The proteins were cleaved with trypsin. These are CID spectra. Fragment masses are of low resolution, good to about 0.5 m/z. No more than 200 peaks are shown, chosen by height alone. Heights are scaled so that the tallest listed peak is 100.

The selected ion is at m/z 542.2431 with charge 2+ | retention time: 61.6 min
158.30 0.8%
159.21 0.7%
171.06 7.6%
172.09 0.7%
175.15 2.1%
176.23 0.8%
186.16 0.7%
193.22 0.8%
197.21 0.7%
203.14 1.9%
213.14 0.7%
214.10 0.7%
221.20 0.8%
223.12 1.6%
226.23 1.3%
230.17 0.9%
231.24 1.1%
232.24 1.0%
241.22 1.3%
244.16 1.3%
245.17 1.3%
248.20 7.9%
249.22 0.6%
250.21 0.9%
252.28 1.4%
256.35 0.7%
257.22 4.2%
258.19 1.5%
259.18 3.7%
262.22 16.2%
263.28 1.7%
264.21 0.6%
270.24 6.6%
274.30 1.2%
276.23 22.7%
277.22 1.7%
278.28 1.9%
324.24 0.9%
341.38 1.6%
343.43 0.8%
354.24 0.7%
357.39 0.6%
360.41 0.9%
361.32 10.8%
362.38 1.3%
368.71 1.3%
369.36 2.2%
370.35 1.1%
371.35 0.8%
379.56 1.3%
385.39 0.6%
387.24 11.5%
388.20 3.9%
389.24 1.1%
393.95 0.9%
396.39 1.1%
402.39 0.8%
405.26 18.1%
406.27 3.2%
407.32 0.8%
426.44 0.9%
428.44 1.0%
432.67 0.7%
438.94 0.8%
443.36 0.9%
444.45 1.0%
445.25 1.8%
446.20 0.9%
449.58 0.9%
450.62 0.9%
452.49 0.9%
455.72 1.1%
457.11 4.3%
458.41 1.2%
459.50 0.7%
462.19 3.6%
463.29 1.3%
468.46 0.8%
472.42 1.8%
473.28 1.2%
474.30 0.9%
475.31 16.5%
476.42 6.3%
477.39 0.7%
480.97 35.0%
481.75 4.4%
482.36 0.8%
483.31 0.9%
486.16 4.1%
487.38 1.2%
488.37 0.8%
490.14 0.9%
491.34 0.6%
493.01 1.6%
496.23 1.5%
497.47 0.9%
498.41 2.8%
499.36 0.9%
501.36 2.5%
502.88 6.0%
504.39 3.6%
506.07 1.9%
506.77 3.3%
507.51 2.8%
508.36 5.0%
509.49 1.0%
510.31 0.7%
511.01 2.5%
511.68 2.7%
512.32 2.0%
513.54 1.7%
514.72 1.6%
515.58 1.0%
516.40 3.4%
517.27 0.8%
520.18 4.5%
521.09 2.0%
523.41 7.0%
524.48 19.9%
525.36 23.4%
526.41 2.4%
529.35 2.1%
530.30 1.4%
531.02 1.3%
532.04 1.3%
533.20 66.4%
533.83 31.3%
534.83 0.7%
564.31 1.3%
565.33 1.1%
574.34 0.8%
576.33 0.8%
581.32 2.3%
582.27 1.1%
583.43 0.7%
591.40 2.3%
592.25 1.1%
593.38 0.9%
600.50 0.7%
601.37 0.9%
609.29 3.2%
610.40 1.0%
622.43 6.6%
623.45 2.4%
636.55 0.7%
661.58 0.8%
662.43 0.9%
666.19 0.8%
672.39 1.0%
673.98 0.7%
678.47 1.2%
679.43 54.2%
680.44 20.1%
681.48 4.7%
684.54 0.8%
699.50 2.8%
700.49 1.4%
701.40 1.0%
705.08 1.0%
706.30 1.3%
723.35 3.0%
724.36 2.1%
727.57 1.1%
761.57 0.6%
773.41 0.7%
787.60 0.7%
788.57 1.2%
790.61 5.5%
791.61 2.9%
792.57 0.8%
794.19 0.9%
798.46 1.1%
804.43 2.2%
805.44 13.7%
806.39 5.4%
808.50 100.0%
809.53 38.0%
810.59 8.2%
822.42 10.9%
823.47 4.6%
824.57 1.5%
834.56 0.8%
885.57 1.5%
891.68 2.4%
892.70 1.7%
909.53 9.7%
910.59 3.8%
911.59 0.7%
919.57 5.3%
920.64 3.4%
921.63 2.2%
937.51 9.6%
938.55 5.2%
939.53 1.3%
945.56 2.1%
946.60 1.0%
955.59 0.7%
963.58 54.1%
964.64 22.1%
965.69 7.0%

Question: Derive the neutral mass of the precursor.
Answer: The m/z less the proton mass (1.00728), all multiplied by 2, is 1082.472 Da.

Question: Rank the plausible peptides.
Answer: C[+71.0371]TEGFNVDK
Reliability: very likely

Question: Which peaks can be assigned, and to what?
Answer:
y2: 262.22
y3: 361.32
y4: 475.31
y5: 622.43
y6: 679.43
y7: 808.50
y8: 909.53
b2: 276.23
b3: 405.26
b4: 462.19
b5: 609.29
b6: 723.35
b7: 822.42
b8: 937.51
b3-H2O: 387.24
b5-H2O: 591.40
b7-H2O: 804.43
b7-NH3: 805.44
a2: 248.20
a5: 581.32
precursor-H2O^2: 533.20
y3+i: 362.38
b3-H2O+i: 388.20
b3+i: 406.27
b4+i: 463.29
y4+i: 476.42
b5-H2O+i: 592.25
b5+i: 610.40
y5+i: 623.45
y6+i: 680.44
b7-NH3+i: 806.39
y7+i: 809.53
b7+i: 823.47
y8+i: 910.59
b8+i: 938.55

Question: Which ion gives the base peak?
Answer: For m/z 808.50, the assignment is y7: the last 7 residues (EGFNVDK), charge 1+.

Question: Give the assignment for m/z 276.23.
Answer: m/z 276.23 represents b2, namely the first 2 residues (CT), charge 1+.

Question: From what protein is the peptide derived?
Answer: Vitronectin (VTN, P04004), residues 28 to 36.

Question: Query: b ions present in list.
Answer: b2, b3, b4, b5, b6, b7 and b8.